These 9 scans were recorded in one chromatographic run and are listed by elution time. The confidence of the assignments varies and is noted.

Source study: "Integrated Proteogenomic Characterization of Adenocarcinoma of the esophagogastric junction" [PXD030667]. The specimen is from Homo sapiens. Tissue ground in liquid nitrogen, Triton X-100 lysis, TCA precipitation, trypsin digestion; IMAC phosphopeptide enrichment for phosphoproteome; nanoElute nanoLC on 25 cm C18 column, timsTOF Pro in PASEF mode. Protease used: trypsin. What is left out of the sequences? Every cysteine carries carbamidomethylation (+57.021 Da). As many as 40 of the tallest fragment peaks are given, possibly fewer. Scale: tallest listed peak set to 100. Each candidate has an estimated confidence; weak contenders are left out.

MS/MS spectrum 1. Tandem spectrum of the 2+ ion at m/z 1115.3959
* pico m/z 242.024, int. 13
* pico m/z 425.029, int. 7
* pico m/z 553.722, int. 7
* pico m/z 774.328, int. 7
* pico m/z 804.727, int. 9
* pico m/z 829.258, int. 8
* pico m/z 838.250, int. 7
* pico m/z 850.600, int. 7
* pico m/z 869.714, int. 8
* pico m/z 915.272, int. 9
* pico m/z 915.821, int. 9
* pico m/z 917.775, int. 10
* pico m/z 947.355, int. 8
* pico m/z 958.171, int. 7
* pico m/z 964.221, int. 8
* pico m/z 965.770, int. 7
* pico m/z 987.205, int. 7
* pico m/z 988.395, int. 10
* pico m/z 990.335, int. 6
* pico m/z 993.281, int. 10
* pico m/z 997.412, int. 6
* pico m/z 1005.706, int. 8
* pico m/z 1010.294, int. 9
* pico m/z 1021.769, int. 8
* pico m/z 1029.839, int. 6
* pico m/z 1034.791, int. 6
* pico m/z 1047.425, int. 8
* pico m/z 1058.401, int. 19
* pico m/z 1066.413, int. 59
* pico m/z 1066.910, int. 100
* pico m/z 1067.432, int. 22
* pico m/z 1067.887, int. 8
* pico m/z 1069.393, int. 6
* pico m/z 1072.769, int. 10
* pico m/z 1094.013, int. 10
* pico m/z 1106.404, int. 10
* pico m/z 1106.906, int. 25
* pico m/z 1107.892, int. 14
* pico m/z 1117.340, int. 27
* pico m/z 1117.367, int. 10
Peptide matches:
#1 RQDNQNDDS[Phospho]EEHDDGGYR, low, 55%
#2 RQDNQNDDSEEHDDGGY[Phospho]R, very low, 5%
#3 none of these, low, 40%
The peaks do not settle the modification site.
Labelled peaks for the leading candidate: 915.821 -> y15++, 1066.413 -> p-H3PO4++, 1106.404 -> p-H2O++, 1106.906 -> p-NH3++, 1066.910 -> p-H3PO4++ iso1

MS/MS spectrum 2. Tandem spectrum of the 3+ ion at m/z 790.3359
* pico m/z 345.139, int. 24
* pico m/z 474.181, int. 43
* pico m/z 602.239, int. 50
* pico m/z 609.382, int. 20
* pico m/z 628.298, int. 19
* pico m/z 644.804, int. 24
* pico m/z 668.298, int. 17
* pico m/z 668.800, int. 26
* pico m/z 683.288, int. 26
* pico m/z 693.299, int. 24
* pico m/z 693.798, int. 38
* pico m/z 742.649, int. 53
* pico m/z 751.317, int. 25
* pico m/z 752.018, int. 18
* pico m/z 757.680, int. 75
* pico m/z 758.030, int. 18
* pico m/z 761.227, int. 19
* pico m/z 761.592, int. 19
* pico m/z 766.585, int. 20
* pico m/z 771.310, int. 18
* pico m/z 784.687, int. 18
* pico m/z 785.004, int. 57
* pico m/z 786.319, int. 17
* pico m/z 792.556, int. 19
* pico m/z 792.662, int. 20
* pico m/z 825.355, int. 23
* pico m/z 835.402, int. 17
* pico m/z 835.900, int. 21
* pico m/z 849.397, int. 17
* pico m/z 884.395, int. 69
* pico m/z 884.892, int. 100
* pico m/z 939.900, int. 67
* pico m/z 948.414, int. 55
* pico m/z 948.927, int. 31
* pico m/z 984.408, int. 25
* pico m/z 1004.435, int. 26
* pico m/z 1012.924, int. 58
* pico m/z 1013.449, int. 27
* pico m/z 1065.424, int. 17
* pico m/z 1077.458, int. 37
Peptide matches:
#1 SGAEEQGPIDGPSKS[Phospho]GAEEQTSK, low, 45%
#2 SGAEEQGPIDGPS[Phospho]KSGAEEQTSK, very low, 35%
#3 SGAEEQGPIDGPSKSGAEEQTS[Phospho]K, very low, 10%
#4 none of these, very low, 10%
The peaks do not settle the modification site.
Labelled peaks for the leading candidate: 849.397 -> y8, 693.299 -> y13++, 884.395 -> y17++, 948.414 -> y18++ +Q, 1012.924 -> y19++ +E, 1077.458 -> y20++ +E, 345.139 -> b4, 474.181 -> b5 +E, 602.239 -> b6 +Q, 984.408 -> b10, 835.402 -> y17-H3PO4++, 939.900 -> y18-NH3++, 1004.435 -> y19-NH3++, 668.800 -> b14-NH3++, 757.680 -> p-H3PO4+++, 693.798 -> y13++ iso1, 835.900 -> y17-H3PO4++ iso1, 884.892 -> y17++ iso1

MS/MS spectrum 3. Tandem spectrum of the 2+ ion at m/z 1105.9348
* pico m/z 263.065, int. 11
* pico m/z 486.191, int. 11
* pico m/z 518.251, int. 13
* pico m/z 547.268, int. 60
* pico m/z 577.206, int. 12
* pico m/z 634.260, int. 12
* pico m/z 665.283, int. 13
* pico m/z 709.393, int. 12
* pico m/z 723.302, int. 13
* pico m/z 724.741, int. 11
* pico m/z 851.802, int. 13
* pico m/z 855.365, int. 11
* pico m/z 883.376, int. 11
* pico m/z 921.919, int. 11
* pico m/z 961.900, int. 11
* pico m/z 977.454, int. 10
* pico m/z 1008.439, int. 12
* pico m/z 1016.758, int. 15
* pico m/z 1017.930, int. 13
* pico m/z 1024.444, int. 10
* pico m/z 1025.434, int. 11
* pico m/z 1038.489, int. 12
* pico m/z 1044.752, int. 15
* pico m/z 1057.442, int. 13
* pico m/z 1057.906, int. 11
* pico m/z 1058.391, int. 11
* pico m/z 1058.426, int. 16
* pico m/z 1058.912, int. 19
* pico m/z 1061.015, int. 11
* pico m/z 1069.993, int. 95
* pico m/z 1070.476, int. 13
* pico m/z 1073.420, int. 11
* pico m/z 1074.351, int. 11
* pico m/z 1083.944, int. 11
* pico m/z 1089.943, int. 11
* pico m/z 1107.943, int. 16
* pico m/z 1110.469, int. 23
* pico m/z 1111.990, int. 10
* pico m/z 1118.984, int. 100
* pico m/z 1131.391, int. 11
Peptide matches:
#1 M[Oxidation]DIETNDTFS[Phospho]DEAVPESSK, low, 40%
#2 M[Oxidation]DIETNDT[Phospho]FSDEAVPESSK, very low, 15%
#3 none of these, low, 45%
The peaks do not settle the modification site.
Labelled peaks for the leading candidate: 547.268 -> y5, 263.065 -> b2 +M[Oxidation]D

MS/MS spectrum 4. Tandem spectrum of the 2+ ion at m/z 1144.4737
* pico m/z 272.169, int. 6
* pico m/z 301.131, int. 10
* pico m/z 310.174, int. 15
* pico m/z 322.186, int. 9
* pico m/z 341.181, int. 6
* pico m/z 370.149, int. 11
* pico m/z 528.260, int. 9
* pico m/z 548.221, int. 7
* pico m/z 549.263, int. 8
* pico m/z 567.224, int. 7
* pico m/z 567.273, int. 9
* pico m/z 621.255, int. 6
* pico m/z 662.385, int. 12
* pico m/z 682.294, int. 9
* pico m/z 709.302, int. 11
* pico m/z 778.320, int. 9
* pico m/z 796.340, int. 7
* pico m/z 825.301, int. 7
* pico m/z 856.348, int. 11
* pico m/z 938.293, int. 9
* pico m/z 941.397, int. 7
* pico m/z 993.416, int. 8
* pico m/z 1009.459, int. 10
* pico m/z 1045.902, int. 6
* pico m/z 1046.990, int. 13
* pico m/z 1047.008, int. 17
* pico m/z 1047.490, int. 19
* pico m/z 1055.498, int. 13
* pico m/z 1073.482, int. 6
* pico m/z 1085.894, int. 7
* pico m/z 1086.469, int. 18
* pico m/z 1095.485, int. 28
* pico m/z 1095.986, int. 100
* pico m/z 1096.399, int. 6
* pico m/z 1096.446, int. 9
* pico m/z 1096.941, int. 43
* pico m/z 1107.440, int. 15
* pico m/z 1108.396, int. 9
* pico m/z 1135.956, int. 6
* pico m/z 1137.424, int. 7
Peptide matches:
#1 RTGS[Phospho]NIS[Phospho]GASSDISLDEQYK, very low, 25%
#2 RTGS[Phospho]NISGAS[Phospho]SDISLDEQYK, very low, 20%
#3 RT[Phospho]GSNIS[Phospho]GASSDISLDEQYK, very low, 10%
#4 RT[Phospho]GSNISGAS[Phospho]SDISLDEQYK, very low, 10%
#5 none of these, very low, 35%
The peaks do not settle the modification site.
Labelled peaks for the leading candidate: 310.174 -> y2 +YK, 567.273 -> y4 +EQ, 682.294 -> y5 +D, 709.302 -> b6, 549.263 -> y4-H2O, 778.320 -> b7-H3PO4, 993.416 -> b10-H3PO4, 1095.485 -> p-H3PO4++, 1135.956 -> p-NH3++

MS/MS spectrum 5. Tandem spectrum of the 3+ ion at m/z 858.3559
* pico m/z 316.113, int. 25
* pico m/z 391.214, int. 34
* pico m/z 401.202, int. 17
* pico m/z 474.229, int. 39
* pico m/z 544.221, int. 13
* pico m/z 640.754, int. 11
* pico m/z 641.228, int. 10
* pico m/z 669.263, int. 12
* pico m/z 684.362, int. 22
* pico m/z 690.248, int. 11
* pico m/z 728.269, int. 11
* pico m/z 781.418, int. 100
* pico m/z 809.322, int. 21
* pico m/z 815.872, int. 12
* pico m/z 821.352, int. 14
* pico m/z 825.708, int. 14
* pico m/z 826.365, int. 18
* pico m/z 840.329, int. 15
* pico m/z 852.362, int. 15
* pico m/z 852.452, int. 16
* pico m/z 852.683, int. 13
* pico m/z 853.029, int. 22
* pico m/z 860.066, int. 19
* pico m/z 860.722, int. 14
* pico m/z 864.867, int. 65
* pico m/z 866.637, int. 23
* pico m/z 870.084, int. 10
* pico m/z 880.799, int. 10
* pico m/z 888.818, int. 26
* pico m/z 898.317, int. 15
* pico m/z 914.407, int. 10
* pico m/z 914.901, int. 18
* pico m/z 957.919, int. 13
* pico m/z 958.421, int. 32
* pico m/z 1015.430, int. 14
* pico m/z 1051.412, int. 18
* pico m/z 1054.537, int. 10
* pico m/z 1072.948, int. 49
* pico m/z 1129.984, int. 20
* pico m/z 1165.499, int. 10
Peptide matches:
#1 EDALDDSVSSSSVHAS[Phospho]PLASS[Phospho]PVR, low, 55%
#2 EDALDDSVSSSSVHAS[Phospho]PLAS[Phospho]SPVR, very low, 15%
#3 EDALDDSVSSSSVHASPLAS[Phospho]S[Phospho]PVR, very low, 5%
#4 none of these, very low, 25%
The peaks do not settle the modification site.
Labelled peaks for the leading candidate: 821.352 -> y15++, 864.867 -> y16++ +S, 914.407 -> y17++ +V, 957.919 -> y18++ +S, 1015.430 -> y19++ +D, 1072.948 -> y20++ +D, 316.113 -> b3 +EDA, 544.221 -> b5 +LD, 815.872 -> y16-H3PO4++, 728.269 -> b7-H2O, 825.708 -> p-H3PO4+++, 852.362 -> p-H2O+++, 852.683 -> p-NH3+++, 914.901 -> y17++ iso1

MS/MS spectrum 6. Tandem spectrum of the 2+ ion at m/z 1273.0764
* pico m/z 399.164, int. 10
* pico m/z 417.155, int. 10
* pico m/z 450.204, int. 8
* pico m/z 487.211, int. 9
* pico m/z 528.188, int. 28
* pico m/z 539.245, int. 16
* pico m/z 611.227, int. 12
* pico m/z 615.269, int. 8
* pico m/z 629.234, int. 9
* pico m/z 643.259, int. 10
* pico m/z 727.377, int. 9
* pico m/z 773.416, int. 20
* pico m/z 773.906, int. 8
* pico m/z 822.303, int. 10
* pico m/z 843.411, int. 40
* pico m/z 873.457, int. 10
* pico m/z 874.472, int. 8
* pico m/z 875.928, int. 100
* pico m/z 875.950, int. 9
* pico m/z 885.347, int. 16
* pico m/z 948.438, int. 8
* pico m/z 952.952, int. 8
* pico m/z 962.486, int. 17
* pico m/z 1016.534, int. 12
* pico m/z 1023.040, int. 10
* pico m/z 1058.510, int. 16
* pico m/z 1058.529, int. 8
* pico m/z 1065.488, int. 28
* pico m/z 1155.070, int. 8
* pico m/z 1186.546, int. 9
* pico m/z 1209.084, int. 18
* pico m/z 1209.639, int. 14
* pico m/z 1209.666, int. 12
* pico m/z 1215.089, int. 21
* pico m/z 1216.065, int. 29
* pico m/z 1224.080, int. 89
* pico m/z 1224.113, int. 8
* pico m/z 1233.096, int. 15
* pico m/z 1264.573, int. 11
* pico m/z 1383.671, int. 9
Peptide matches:
#1 ASPEAAST[Phospho]PRDPIDVDLPEEAER, low, 40%
#2 AS[Phospho]PEAASTPRDPIDVDLPEEAER, very low, 15%
#3 none of these, low, 45%
The peaks do not settle the modification site.
Labelled peaks for the leading candidate: 843.411 -> y7, 875.928 -> y15++, 487.211 -> y4-NH3, 615.269 -> y5-H2O, 1065.488 -> b11-H3PO4, 948.438 -> b18-NH3++, 1224.080 -> p-H3PO4++, 1264.573 -> p-NH3++

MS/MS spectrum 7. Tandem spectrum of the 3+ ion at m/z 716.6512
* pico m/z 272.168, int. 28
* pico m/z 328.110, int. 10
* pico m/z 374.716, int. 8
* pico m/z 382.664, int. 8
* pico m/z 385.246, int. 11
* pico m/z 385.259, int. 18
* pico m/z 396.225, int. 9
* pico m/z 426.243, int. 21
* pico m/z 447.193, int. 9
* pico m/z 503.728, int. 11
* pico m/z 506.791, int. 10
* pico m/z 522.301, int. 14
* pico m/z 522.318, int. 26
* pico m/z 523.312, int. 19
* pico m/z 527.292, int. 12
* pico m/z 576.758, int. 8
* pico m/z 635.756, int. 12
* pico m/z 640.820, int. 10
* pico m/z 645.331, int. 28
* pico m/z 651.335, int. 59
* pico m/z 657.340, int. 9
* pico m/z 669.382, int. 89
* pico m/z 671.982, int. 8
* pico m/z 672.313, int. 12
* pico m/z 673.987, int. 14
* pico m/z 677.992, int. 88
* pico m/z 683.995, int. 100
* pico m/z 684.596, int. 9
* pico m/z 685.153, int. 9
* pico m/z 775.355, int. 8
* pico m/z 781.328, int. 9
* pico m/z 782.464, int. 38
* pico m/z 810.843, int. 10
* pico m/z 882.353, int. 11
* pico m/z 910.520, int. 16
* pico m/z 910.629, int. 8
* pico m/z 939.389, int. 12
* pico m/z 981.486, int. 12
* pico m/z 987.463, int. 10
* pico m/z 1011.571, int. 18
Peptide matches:
#1 RLSS[Phospho]TSS[Phospho]EETQLFHIPR, very low, 25%
#2 RLSS[Phospho]TS[Phospho]SEETQLFHIPR, very low, 20%
#3 RLS[Phospho]STSS[Phospho]EETQLFHIPR, very low, 15%
#4 RLS[Phospho]STS[Phospho]SEETQLFHIPR, very low, 10%
#5 none of these, very low, 30%
The peaks do not settle the modification site.
Labelled peaks for the leading candidate: 272.168 -> y2 +PR, 385.259 -> y3 +I, 522.318 -> y4 +H, 669.382 -> y5 +F, 782.464 -> y6 +L, 910.520 -> y7 +Q, 1011.571 -> y8 +T, 882.353 -> b14++, 426.243 -> b4-H3PO4, 527.292 -> b5-H3PO4, 781.328 -> b7-H3PO4, 683.995 -> p-H3PO4+++

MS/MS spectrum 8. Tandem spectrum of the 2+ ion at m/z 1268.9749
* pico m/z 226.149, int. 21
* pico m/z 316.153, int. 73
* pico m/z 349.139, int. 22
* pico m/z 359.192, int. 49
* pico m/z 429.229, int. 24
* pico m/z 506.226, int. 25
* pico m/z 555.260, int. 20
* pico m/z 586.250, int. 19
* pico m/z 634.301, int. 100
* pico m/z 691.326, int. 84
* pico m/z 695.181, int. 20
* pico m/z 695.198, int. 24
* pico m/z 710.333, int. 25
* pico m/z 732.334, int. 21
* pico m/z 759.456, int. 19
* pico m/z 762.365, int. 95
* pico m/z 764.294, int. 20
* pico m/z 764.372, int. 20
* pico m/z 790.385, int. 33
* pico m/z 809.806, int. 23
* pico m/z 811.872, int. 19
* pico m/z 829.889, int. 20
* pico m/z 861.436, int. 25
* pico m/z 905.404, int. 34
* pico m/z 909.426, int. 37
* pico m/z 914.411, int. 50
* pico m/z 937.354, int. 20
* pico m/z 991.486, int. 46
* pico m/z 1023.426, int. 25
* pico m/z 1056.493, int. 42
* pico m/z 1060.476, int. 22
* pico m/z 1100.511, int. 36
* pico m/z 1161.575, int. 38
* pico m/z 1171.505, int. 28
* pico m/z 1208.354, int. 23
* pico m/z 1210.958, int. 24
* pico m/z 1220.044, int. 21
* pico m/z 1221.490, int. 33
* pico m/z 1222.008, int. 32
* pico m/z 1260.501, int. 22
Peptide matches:
#1 SVELEES[Phospho]S[Phospho]TDEDFFQSSTDPK, low, 40%
#2 SVELEES[Phospho]ST[Phospho]DEDFFQSSTDPK, very low, 25%
#3 SVELEESS[Phospho]T[Phospho]DEDFFQSSTDPK, very low, 20%
The peaks do not settle the modification site.
Labelled peaks for the leading candidate: 359.192 -> y3 +DPK, 634.301 -> y6 +SST, 762.365 -> y7 +Q, 909.426 -> y8 +F, 1056.493 -> y9 +F, 1171.505 -> y10 +D, 316.153 -> b3 +SVE, 429.229 -> b4 +L

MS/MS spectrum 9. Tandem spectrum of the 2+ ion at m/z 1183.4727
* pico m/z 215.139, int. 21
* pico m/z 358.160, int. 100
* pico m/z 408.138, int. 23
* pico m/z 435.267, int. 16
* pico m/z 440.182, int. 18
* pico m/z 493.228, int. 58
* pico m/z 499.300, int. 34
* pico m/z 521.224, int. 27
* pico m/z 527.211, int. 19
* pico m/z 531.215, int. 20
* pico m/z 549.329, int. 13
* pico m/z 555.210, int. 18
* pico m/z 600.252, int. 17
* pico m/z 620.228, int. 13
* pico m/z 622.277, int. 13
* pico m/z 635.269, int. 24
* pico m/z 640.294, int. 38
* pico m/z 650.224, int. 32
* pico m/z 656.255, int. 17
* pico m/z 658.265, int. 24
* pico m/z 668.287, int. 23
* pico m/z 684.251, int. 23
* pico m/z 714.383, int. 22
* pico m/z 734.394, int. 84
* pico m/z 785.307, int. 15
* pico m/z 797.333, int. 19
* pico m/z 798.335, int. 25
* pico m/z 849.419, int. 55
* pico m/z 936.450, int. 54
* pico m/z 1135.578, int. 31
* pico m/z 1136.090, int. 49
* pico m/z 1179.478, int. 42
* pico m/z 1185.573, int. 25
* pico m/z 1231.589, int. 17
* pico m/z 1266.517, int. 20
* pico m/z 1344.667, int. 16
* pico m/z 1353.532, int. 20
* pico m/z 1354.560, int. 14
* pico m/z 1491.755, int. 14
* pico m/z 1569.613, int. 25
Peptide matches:
#1 LEDYFETDSSY[Phospho]SDANNFIR, high, 90%
Labelled peaks: 435.267 -> y3 +FIR, 734.394 -> y6 +ANN, 849.419 -> y7 +D, 936.450 -> y8 +S, 1179.478 -> y9 +Y[Phospho], 1266.517 -> y10 +S, 1353.532 -> y11 +S, 1569.613 -> y13 +TD, 785.307 -> y13++, 358.160 -> b3 +LED, 521.224 -> b4 +Y, 668.287 -> b5 +F, 797.333 -> b6 +E, 215.139 -> a2, 493.228 -> a4, 640.294 -> a5, 408.138 -> int. EDY, 440.182 -> int. YFE, 555.210 -> int. EDYF